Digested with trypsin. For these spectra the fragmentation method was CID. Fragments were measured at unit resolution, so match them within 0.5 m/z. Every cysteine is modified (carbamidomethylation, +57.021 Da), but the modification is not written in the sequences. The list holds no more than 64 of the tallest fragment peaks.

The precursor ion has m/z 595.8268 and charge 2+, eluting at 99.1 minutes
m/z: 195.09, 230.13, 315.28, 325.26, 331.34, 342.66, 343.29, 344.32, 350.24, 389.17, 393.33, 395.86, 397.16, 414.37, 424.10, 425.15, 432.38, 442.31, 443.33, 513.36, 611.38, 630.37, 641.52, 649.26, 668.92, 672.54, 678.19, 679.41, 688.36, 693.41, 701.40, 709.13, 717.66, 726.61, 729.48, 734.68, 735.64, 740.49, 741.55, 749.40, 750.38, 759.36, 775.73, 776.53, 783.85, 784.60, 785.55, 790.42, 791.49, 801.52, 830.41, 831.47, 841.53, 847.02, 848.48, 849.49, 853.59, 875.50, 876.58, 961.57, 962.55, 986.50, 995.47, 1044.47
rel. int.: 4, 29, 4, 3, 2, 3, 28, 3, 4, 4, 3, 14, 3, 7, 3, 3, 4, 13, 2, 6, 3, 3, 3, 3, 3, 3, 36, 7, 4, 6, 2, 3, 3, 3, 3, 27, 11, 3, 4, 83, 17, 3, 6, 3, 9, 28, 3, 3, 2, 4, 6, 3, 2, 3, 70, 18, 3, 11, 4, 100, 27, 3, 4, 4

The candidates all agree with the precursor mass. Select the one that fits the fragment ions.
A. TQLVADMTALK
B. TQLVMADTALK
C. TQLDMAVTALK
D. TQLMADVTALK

A = TQLVADMTALK.

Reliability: 99%
Peak labels:
230.13 b2
315.28 a3
325.26 b3-H2O
331.34 y3
343.29 b3
432.38 y4
442.31 b4
443.33 b4 iso1
513.36 b5
611.38 b6-NH3
678.19 y6
749.40 y7
750.38 y7 iso1
759.36 b7
830.41 y8-H2O
848.48 y8
849.49 y8 iso1
961.57 y9
962.55 y9 iso1
1044.47 b10